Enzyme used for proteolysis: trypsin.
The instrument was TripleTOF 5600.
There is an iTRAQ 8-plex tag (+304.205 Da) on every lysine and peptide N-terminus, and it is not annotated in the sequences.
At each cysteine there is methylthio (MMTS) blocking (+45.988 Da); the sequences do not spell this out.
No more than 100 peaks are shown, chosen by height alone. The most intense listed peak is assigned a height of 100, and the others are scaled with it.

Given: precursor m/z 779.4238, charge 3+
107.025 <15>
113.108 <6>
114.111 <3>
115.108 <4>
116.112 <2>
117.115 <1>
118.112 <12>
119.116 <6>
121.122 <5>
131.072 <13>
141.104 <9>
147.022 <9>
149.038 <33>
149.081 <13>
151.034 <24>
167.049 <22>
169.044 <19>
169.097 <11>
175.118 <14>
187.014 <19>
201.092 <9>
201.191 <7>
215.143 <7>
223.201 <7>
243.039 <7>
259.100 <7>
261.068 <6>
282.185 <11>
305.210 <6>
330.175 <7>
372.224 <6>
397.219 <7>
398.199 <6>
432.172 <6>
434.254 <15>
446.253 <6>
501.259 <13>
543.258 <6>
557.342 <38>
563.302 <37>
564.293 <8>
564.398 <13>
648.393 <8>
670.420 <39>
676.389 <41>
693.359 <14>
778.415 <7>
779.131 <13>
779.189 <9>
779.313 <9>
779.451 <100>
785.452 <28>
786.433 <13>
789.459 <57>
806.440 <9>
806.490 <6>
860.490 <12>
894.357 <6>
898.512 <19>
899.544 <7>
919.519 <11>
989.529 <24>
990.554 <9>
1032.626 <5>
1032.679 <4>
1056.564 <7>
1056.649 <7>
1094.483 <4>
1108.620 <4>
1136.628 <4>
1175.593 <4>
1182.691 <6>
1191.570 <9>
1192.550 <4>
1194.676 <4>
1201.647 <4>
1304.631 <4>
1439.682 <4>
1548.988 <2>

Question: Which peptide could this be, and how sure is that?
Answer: {"EELLAEFGSGTLDLPALTR": "99%"}

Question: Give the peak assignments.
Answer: 113.11 reporter, 114.11 reporter, 115.11 reporter, 116.11 reporter, 117.12 reporter, 118.11 reporter, 119.12 reporter, 121.12 reporter, 175.12 y1, 305.21 whole tag, 372.22 y3-NH3, 434.25 b1, 557.34 y5, 563.30 b2, 648.39 a3, 670.42 y6, 676.39 b3, 785.45 y7, 789.46 b4, 860.49 b5, 989.53 b6, 1108.62 a7, 1136.63 b7